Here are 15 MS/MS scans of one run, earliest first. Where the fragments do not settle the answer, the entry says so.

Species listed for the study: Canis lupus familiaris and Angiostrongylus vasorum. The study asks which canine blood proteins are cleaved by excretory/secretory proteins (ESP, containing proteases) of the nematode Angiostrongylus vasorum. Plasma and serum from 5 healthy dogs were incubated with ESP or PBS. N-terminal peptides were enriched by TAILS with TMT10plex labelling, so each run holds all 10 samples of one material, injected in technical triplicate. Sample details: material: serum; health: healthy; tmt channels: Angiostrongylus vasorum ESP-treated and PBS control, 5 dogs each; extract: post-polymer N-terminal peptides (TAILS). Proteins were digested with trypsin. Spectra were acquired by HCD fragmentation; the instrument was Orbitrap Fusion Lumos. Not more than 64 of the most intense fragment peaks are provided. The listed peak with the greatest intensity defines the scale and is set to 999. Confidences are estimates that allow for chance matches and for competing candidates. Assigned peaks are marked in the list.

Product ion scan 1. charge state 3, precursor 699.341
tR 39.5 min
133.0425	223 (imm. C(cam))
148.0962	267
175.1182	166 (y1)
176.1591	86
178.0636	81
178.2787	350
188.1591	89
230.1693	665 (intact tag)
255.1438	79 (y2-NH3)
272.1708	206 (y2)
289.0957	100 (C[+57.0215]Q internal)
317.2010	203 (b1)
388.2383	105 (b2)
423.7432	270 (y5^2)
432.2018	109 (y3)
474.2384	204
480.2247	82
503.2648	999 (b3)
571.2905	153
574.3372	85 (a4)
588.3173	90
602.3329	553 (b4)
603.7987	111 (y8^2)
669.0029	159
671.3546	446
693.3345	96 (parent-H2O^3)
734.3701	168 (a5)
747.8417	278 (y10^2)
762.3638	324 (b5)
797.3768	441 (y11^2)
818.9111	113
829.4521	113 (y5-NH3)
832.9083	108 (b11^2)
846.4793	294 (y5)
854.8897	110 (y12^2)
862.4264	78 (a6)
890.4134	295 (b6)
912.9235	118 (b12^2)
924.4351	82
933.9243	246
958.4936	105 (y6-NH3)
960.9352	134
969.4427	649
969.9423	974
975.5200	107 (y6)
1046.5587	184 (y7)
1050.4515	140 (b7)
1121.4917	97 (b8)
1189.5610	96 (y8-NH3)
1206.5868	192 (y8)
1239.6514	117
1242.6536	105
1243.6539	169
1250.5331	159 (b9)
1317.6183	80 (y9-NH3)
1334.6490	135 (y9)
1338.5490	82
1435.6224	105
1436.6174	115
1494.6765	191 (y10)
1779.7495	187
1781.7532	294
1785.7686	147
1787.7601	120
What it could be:
#1 [+229.1629]-SADVC[+57.0215]QC[+57.0215]AEGK[+229.1629]C[+57.0215]PR (prob. 0.99)

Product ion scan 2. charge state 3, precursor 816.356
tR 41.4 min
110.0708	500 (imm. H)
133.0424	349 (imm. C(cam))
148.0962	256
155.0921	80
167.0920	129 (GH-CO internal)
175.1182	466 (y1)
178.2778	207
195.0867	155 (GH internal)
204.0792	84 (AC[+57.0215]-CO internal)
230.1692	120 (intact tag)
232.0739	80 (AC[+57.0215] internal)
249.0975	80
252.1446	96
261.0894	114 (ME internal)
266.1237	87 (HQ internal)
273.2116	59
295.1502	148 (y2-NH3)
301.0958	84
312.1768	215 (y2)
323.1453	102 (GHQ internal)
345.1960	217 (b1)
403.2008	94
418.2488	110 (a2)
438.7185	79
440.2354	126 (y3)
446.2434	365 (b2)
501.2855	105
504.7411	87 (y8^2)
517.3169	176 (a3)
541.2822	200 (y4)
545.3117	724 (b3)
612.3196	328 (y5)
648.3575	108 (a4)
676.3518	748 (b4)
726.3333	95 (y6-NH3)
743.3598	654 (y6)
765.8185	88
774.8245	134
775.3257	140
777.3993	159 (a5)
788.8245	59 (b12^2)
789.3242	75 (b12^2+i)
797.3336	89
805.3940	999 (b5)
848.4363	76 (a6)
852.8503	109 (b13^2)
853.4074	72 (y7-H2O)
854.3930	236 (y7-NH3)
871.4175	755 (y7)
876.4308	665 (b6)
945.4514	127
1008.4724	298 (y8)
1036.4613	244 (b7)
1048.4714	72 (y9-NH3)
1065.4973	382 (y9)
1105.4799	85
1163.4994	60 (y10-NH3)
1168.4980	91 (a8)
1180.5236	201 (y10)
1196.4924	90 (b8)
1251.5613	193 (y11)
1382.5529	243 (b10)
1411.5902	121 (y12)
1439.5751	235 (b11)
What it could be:
#1 [+229.1629]-DTVMEAC[+57.0215]C[+57.0215]ADGHQMATQHR (prob. 0.99)

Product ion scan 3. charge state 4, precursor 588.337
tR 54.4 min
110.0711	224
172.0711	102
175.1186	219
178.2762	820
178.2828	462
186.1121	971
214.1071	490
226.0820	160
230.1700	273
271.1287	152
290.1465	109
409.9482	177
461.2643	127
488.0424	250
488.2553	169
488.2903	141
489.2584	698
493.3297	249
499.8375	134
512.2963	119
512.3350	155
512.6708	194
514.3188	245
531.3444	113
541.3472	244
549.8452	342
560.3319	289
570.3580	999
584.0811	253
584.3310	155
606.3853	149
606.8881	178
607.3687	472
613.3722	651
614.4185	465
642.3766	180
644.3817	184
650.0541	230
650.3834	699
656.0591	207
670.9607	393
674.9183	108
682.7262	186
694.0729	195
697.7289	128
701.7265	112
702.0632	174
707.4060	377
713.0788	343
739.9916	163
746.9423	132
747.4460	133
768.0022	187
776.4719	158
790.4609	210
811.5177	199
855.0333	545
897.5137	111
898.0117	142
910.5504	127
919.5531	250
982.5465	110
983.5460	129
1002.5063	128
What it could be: unidentified

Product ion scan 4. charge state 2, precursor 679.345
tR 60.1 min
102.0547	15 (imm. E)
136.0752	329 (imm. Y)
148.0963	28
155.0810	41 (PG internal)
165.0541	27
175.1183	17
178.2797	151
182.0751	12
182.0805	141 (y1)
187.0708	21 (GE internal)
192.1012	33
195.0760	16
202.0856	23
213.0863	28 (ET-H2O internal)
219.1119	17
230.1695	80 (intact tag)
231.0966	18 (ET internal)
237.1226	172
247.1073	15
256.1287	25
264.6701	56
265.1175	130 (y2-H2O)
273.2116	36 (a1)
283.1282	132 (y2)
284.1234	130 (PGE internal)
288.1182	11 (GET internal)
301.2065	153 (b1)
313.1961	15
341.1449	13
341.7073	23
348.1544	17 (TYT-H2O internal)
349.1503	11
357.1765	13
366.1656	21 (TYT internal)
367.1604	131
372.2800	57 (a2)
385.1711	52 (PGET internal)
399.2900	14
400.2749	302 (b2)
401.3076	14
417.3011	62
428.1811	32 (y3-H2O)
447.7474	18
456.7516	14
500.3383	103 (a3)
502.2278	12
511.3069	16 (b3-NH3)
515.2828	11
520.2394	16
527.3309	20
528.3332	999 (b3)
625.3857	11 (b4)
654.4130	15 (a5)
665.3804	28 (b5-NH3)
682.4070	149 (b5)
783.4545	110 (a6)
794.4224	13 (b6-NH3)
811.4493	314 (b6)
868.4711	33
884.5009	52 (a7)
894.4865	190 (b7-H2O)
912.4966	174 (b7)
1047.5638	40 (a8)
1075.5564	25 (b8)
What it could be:
#1 [+229.1629]-AVQPGETYTY (prob. 0.99)

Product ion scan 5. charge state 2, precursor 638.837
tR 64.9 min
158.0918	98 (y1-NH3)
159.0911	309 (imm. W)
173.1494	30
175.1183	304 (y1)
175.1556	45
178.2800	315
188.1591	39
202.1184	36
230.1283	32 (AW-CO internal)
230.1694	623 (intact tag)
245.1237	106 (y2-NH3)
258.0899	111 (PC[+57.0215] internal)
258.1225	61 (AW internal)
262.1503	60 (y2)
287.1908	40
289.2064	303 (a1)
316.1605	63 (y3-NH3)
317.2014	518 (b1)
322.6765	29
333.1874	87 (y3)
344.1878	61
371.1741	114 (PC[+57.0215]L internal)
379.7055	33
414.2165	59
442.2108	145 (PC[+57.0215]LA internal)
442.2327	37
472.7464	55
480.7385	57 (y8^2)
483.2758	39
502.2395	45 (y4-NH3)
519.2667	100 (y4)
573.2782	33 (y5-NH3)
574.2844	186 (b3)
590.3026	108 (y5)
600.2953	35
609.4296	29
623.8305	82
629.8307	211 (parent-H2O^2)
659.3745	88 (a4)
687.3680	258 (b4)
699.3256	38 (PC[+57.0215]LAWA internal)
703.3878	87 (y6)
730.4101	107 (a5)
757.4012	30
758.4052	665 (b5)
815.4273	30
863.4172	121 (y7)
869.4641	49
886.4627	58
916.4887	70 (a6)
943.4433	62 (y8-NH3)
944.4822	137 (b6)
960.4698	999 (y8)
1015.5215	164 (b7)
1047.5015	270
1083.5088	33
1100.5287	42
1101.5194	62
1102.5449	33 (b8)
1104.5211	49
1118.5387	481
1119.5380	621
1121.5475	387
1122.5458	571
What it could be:
#1 [+229.1629]-SPC[+57.0215]LAWASR (prob. 0.99)

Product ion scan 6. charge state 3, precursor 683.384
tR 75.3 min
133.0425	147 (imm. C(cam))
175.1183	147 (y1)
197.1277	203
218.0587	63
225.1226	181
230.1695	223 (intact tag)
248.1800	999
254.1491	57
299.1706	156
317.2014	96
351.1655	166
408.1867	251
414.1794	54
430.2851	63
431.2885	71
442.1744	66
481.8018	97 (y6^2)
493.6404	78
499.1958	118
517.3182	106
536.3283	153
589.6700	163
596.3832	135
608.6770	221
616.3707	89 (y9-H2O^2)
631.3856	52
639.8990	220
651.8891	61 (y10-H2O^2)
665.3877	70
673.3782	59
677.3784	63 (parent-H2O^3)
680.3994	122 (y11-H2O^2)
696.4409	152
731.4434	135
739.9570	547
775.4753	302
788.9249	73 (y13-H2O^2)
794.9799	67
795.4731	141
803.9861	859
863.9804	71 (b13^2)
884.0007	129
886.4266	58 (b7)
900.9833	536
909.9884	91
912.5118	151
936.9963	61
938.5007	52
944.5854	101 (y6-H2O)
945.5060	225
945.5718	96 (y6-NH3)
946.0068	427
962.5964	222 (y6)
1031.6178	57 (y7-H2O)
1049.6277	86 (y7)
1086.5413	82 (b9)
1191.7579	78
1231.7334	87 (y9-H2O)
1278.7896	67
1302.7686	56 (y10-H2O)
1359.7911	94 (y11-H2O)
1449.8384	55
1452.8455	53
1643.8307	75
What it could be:
#1 [+229.1629]-Q[-17.0265]LGC[+57.0215]GASLSPSVK[+229.1629]FR (prob. 0.35)

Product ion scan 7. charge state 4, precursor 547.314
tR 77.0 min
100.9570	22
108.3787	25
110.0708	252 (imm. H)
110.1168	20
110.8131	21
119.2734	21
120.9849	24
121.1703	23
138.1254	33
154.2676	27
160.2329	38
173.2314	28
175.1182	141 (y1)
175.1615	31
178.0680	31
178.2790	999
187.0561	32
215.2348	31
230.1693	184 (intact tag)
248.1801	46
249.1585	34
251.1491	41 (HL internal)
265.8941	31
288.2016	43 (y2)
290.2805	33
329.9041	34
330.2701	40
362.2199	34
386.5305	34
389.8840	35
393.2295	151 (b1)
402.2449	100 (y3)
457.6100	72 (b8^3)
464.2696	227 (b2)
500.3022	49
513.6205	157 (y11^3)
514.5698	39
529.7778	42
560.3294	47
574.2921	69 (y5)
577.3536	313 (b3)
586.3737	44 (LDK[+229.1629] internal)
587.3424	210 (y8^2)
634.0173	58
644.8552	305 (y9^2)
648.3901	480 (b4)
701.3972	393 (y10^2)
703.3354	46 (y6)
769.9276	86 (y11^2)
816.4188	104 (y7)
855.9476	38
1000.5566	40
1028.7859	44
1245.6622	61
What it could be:
#1 [+229.1629]-YALAHLDK[+229.1629]LEGDNLR (prob. 0.99)

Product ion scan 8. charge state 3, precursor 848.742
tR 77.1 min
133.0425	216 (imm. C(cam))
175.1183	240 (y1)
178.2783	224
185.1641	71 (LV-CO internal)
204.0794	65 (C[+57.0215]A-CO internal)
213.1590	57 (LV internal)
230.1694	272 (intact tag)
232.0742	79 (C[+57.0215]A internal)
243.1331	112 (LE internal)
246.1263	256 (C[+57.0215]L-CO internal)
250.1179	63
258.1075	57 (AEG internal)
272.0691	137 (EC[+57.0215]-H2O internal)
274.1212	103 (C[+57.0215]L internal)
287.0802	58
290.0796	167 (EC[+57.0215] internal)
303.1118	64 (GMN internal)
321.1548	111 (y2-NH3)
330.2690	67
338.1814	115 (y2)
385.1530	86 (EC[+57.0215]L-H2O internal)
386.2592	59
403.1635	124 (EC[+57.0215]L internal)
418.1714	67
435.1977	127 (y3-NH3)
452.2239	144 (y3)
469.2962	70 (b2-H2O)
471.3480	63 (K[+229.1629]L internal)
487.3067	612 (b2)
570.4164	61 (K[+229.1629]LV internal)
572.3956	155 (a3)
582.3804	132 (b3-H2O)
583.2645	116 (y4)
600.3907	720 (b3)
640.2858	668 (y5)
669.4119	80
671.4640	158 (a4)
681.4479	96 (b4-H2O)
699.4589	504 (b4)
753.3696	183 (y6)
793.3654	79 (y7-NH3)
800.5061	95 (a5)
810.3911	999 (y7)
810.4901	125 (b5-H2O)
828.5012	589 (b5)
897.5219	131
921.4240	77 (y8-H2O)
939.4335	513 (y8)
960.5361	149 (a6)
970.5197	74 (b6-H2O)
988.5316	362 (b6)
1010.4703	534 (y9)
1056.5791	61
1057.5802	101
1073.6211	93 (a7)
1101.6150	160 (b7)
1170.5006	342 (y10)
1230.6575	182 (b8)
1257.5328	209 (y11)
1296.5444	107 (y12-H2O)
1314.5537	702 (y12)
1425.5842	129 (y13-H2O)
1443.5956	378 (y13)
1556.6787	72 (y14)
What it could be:
#1 EK[+229.1629]LVEC[+57.0215]LEGSC[+57.0215]AEGLGMNYR (prob. 0.99)

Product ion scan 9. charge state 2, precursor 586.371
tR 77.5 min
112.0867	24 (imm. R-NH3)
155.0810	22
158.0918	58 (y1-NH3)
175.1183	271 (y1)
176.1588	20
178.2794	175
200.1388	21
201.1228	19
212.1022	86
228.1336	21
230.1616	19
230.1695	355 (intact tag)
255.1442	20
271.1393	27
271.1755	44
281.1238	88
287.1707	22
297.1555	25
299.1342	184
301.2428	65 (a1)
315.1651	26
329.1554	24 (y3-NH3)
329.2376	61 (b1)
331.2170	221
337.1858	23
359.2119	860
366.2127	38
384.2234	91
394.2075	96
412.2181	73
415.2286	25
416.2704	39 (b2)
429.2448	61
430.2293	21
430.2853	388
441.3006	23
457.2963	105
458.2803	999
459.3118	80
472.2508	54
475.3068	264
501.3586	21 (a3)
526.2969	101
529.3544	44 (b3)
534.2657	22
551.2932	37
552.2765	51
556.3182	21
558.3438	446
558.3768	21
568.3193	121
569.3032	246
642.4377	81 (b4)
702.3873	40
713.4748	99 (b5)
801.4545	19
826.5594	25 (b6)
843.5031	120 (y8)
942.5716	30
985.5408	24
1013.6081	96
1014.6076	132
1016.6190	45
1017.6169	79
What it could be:
#1 [+229.1629]-VSIIALNGR (prob. 0.90)

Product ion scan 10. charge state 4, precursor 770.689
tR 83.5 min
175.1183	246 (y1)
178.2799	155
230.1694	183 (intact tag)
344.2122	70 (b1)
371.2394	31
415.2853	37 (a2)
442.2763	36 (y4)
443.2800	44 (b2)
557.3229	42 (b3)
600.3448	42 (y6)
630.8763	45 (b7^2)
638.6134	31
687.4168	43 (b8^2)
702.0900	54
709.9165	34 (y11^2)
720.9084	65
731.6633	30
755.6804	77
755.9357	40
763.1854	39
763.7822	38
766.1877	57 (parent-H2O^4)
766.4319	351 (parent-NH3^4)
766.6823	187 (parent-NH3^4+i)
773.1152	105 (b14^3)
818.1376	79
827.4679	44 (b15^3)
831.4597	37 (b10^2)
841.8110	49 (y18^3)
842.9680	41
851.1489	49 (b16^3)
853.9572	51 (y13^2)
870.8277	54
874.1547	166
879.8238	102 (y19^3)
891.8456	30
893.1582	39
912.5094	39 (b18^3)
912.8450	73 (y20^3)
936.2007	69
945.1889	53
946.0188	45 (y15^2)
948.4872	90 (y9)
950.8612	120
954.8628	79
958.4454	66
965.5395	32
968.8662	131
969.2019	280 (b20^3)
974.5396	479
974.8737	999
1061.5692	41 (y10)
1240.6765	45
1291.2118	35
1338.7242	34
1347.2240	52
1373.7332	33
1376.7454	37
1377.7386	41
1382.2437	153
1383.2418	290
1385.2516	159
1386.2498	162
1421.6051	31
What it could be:
#1 [+229.1629]-NVNFQK[+229.1629]AIHEK[+229.1629]LGQYASPVAR plus a sodium ion in place of a proton (+21.982 Da), site not determined (prob. 0.90)

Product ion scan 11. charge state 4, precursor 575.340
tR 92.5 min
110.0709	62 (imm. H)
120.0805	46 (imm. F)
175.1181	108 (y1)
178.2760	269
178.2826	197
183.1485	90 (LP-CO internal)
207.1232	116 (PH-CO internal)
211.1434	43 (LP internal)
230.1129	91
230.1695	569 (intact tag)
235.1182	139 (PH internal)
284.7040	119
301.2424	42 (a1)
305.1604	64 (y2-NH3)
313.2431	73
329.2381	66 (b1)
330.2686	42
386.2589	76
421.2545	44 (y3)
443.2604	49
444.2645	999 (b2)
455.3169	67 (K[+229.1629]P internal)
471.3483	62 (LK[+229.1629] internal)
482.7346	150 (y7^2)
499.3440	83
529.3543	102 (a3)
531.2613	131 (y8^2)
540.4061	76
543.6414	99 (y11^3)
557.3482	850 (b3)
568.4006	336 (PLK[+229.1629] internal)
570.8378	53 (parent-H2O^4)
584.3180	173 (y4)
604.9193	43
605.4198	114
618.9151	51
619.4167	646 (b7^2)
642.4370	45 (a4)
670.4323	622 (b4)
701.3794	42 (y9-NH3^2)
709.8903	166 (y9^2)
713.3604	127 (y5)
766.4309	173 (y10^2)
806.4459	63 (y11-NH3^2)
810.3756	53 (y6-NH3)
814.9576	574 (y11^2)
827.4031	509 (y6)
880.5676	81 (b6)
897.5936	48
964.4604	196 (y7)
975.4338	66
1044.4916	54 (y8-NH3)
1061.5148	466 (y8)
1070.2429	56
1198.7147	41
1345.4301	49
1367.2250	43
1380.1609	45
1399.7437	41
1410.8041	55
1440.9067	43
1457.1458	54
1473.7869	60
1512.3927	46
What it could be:
#1 [+229.1629]-VDLLPLK[+229.1629]PHNEYVFR (prob. 0.99)

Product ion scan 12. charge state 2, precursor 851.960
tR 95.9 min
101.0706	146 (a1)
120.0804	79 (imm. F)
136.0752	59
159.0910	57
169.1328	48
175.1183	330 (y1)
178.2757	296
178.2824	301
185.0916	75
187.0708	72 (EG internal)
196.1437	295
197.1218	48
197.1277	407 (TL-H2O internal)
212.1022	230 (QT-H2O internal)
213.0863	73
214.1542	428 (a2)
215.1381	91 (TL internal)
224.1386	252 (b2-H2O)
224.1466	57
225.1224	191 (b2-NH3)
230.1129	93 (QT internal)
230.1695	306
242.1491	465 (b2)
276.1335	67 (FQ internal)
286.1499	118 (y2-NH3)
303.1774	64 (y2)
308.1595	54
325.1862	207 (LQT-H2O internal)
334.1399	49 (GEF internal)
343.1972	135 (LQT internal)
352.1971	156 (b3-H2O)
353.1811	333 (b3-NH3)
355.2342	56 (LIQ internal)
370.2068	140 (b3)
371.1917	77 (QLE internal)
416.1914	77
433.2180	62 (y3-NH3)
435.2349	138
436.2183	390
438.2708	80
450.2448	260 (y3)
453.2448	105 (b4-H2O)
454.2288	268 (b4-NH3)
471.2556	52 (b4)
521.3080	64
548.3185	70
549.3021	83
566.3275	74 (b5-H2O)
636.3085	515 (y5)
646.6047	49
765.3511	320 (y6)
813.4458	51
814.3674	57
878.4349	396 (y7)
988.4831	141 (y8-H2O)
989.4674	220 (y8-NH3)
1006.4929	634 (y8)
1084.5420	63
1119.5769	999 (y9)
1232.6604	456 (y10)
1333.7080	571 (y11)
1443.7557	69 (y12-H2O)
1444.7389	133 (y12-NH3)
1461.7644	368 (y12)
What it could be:
#1 QLQTLIQLEGEFQR (prob. 0.99)

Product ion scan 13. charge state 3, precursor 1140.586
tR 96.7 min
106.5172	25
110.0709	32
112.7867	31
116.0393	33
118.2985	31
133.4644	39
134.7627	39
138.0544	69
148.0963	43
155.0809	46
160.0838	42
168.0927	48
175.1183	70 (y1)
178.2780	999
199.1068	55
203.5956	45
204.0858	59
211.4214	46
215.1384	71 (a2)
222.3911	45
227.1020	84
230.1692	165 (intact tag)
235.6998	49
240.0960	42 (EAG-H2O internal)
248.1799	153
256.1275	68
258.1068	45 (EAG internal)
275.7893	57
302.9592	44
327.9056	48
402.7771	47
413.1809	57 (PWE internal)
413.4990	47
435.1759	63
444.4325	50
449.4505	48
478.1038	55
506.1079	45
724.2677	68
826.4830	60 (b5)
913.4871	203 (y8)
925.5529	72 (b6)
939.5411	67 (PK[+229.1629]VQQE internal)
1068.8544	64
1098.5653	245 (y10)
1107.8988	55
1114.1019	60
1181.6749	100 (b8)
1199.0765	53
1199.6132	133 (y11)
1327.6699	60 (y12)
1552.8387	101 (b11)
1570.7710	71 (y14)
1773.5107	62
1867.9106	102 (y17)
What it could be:
#1 ELEPK[+229.1629]VQQELEPEAGWQTGQPWEAALAR (prob. 0.90)

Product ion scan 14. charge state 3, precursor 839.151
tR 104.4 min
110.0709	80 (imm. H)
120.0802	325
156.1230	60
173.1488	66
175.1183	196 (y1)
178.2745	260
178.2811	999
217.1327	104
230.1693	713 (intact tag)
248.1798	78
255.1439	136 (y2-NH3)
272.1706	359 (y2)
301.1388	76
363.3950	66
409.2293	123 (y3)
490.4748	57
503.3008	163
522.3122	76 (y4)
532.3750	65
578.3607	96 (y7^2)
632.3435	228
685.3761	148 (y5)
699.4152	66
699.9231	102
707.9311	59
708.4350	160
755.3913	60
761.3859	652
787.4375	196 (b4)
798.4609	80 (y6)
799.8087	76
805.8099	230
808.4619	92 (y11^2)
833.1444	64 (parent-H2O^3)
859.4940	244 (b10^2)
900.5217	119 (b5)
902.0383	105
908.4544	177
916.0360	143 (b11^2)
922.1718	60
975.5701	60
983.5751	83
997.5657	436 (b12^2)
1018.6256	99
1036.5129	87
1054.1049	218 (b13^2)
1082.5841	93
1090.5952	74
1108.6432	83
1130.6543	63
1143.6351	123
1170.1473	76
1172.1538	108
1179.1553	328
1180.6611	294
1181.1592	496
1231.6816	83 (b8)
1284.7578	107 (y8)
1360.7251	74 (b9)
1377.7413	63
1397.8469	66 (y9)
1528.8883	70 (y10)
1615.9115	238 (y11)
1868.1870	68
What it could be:
#1 [+229.1629]-SIEK[+100.0160]ISMLEK[+229.1629]IYIHPR (prob. 0.55)

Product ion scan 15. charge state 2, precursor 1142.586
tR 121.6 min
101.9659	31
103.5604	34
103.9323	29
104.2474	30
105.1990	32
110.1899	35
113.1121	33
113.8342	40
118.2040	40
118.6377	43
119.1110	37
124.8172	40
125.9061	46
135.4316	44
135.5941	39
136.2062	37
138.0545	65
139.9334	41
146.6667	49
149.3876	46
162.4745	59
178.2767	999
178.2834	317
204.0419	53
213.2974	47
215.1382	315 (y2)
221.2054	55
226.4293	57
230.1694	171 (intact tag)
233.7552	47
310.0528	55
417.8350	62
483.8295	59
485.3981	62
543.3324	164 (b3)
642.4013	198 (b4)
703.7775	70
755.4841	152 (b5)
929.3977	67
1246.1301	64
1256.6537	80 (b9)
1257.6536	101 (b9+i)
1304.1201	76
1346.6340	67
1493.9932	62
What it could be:
#1 [+229.1629]-ALEVLQEEDLIDEDDIPV (prob. 0.90)